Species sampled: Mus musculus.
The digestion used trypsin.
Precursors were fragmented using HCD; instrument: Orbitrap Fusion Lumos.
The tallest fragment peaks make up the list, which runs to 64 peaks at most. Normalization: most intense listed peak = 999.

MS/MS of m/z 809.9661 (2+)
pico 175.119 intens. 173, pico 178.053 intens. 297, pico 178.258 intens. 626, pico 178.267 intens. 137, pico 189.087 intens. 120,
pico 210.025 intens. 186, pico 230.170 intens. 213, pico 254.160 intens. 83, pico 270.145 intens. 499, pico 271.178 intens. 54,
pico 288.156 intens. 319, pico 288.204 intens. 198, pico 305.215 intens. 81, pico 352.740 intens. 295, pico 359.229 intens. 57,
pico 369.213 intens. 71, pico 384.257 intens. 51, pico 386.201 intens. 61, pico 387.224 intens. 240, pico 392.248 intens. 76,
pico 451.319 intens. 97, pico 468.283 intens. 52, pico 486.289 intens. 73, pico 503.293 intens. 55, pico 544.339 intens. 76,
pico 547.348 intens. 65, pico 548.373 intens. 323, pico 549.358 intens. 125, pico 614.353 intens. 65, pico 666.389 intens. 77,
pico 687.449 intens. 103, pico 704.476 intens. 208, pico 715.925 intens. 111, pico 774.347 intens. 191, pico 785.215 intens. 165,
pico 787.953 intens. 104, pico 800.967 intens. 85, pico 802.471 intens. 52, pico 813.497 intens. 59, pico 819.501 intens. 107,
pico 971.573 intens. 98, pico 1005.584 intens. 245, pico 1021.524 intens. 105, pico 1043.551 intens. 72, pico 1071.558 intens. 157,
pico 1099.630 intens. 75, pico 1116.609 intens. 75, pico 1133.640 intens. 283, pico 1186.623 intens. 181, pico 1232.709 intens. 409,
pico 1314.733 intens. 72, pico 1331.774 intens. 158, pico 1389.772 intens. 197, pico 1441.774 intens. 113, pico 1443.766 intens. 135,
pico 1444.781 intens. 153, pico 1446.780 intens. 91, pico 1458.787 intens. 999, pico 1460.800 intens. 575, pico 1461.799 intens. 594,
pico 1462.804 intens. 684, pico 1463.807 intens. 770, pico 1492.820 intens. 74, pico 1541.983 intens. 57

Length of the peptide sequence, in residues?
11 residues in total.

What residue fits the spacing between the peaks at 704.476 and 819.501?
The spacing of 115.025 matches aspartate (D), whose residue mass is 115.027.

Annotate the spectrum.
  451.319 y1 +K[TMTpro]
  548.373 y2 +P
  704.476 y3 +R
  819.501 y4 +D
  1005.584 y5 +W
  503.293 y5++
  1133.640 y6 +Q
  1232.709 y7 +V
  1331.774 y8 +V
  666.389 y8++
  715.925 y9++ +V
  189.087 b2 +TS
  288.156 b3 +V
  387.224 b4 +V
  486.289 b5 +V
  614.353 b6 +Q
  1071.558 b9 +WDR
  687.449 y3-NH3
  802.471 y4-NH3
  1116.609 y6-NH3
  270.145 b3-H2O
  369.213 b4-H2O
  468.283 b5-H2O
  359.229 a4
  800.967 prec-H2O++
  305.215 cleaved tag

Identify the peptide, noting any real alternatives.
TSVVVQWDRPK[TMTpro]
Probability: 0.99
Runners-up: none close

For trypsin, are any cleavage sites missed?
No site was missed.

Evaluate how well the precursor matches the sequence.
The m/z calculates to 809.9654, so the error is +0.8 ppm.

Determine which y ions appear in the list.
y1, y2, y3, y4, y5, y6, y7, y8 and y9.